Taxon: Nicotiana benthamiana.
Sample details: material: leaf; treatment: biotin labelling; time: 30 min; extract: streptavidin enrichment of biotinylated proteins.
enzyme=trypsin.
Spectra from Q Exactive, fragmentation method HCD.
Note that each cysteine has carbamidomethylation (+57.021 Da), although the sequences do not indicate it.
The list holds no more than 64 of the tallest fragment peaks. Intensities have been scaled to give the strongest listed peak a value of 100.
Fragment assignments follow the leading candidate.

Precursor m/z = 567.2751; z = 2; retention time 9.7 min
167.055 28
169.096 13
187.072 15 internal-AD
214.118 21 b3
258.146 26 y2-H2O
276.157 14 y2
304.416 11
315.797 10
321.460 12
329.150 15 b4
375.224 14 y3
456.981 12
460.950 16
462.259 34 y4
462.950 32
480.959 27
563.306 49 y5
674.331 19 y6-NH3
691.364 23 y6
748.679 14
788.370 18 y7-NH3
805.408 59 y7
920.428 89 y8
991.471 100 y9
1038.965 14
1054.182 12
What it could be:
  AAADNQTSVEK (99%)
Mods: none
Calculated mass: 1132.5360 Da
Explained intensity: 71%
Protein: Probable methionine--tRNA ligase (LOC104228063, A0A1U7WWZ6)
Residues whose order the peaks leave open: E10-K11